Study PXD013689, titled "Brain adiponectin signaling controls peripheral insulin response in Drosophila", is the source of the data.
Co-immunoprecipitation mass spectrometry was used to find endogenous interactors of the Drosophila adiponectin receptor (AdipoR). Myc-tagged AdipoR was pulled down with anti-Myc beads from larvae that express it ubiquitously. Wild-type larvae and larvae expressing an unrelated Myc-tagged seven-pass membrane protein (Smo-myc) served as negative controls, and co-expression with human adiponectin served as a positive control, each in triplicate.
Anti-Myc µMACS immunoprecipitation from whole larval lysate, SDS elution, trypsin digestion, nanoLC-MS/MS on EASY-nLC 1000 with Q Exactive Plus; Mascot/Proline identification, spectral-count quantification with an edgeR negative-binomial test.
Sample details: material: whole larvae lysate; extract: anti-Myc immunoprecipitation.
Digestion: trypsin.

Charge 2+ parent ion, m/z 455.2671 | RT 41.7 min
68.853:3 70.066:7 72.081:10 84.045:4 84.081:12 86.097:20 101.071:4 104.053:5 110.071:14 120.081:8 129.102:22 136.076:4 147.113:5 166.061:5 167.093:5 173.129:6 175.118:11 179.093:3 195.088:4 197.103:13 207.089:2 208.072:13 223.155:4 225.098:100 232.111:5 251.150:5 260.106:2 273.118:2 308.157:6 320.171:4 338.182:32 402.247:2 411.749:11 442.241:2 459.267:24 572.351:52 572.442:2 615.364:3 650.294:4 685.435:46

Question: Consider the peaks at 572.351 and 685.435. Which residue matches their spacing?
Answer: The match is leucine or isoleucine (L/I): gap 113.084, residue mass 113.084.

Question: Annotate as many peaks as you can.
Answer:
y1 +R: 175.12
y4 +AGV: 402.25
y5 +G: 459.27
y6 +I: 572.35
y7 +I: 685.44
y8++ +H: 411.75
b2 +SH: 225.10
b3 +I: 338.18
y5-NH3: 442.24
b2-H2O: 207.09
b3-H2O: 320.17
a2: 197.10
internal HI-CO: 223.16
internal HI: 251.15
Imm-V: 72.08
Imm-L/I: 86.10
Imm-H: 110.07

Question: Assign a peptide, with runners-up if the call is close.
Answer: {"SHIIGAGVR": "99%"}

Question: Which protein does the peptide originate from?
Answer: Inwardly rectifying potassium channel 2, isoform D (Irk2, A0A0B4LHI9), residues 280 to 288 (not unique: other genes encoding it, 1).